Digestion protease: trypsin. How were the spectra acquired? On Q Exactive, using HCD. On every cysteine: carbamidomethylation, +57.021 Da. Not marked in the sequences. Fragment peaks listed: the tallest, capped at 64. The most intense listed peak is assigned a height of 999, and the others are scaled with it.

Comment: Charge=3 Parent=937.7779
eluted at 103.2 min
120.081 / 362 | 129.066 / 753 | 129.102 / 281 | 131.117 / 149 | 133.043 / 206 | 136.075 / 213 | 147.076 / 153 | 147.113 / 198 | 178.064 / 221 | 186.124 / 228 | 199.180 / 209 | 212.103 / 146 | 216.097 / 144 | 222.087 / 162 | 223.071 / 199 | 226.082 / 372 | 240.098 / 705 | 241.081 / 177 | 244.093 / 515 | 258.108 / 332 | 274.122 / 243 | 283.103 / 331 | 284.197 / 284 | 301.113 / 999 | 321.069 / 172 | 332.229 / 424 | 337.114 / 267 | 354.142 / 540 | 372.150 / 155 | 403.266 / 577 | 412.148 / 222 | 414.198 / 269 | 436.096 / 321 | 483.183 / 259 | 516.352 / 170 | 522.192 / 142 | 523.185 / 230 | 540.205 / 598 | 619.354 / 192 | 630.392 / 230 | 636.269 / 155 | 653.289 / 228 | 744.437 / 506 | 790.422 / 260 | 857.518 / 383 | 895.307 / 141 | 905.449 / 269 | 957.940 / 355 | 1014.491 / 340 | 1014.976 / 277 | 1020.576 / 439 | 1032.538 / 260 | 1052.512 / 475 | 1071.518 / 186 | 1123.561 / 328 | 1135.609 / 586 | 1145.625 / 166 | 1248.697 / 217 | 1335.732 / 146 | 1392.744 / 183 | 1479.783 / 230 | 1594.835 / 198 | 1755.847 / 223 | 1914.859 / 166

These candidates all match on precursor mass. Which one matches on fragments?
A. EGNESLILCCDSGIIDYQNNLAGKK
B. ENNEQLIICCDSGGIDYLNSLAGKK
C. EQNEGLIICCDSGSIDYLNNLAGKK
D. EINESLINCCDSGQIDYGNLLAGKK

C fits best. b and y ions with a match: 7 for A, 6 for B, 18 for C and 4 for D.

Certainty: 99%
Explained peaks: internal AG (129.066) | y1-18 (129.102) | imm C(cam) (133.043) | imm Y (136.075) | y1 (147.113) | internal GK (186.124) | internal NE-28 (216.097) | internal NE-18 (226.082) | b2-18 (240.098) | b2-17 (241.081) | internal NE (244.093) | b2 (258.108) | internal IC (274.122) | internal NEG-18 (283.103) | internal GLI (284.197) | internal NEG (301.113) | internal CC (321.069) | y3 (332.229) | b3-18 (354.142) | b3 (372.150) | y4 (403.266) | internal NEGL (414.198) | internal CCD (436.096) | b4-18 (483.183) | y5 (516.352) | b5-18 (540.205) | y6 (630.392) | b6-18 (653.289) | y7 (744.437) | y8 (857.518) | y17(2+) (957.940) | y18(2+) (1014.491) | y9 (1020.576) | y10 (1135.609) | y11 (1248.697) | y12 (1335.732) | y13 (1392.744) | y14 (1479.783) | y17 (1914.859)